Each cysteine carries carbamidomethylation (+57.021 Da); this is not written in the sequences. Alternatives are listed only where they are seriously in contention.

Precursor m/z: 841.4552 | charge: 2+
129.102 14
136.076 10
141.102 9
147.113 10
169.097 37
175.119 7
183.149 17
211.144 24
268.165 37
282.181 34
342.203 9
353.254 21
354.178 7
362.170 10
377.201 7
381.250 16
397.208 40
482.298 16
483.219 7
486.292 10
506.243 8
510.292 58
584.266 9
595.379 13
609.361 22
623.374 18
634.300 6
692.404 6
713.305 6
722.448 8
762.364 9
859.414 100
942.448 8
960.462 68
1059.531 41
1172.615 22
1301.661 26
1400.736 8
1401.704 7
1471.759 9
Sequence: IPAVELVTPGAQETEK
Chance of being right: 0.99
Modified residues: none; Monoisotopic mass: 1680.8934 Da; Mass error: +1.4 ppm; Cleavages seen: 12 of 15; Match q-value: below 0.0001; Protein: Periaxin (Prx, O55103); Protein positions: 1042-1057; Organism: Mus musculus; Residues whose order the peaks leave open: I1-P2, G10-A11, T14-E15
Ions assigned: {"859.41": "y8+", "960.46": "y9+", "510.29": "b5+", "1059.53": "y10+", "397.21": "int PAVE", "268.17": "int PAV", "169.10": "int PA", "282.18": "b3+", "1301.66": "y12+", "211.14": "b2+", "1172.62": "y11+", "609.36": "int PAVELV", "353.25": "a4+", "623.37": "b6+", "183.15": "a2+", "482.30": "a5+", "381.25": "b4+", "129.10": "y1-H2O+", "595.38": "a6+", "147.11": "y1+", "342.20": "int VEL", "1471.76": "y14+", "762.36": "y7+", "584.27": "int PGAQET", "141.10": "int PA-CO", "722.45": "b7+", "506.24": "y4+", "1400.74": "y13+", "942.45": "y9-H2O+", "377.20": "y3+", "483.22": "int PGAQE", "354.18": "int PGAQ", "634.30": "y5+"}

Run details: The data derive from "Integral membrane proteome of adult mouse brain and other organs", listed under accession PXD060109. The biological source of the sample is Mus musculus. The protein sample was treated with trypsin for digestion.